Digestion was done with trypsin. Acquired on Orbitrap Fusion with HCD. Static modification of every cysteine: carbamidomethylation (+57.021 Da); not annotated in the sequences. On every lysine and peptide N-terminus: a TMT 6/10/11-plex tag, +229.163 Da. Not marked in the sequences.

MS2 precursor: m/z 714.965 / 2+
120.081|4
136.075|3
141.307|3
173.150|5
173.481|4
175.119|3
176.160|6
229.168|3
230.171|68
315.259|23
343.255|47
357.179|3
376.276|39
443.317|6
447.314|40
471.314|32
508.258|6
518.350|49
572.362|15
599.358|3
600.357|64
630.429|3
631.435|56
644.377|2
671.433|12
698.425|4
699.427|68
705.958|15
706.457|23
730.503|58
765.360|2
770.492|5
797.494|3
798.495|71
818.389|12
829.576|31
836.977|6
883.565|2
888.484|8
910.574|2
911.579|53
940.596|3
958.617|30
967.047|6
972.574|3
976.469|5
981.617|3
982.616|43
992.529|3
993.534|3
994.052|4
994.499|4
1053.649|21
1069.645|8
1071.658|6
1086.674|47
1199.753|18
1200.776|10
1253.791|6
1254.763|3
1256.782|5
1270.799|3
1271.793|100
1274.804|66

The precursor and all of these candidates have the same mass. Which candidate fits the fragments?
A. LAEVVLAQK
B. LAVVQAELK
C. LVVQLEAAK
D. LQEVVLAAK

Answer: D
Matched b and y ions by option: 4 for A, 4 for B, 8 for C and 16 for D.

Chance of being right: 99%
Ions assigned: 376.276: y1; 447.314: y2; 518.350: y3; 631.435: y4; 730.503: y5; 829.576: y6; 958.617: y7; 1086.674: y8; 343.255: b1; 471.314: b2; 600.357: b3; 699.427: b4; 798.495: b5; 911.579: b6; 982.616: b7; 1053.649: b8; 940.596: y7-18; 1069.645: y8-17; 315.259: a1; 443.317: a2; 572.362: a3; 671.433: a4; 705.958: p-18^2+; 706.457: p-17^2+; 357.179: int. QEV; 230.171: intact tag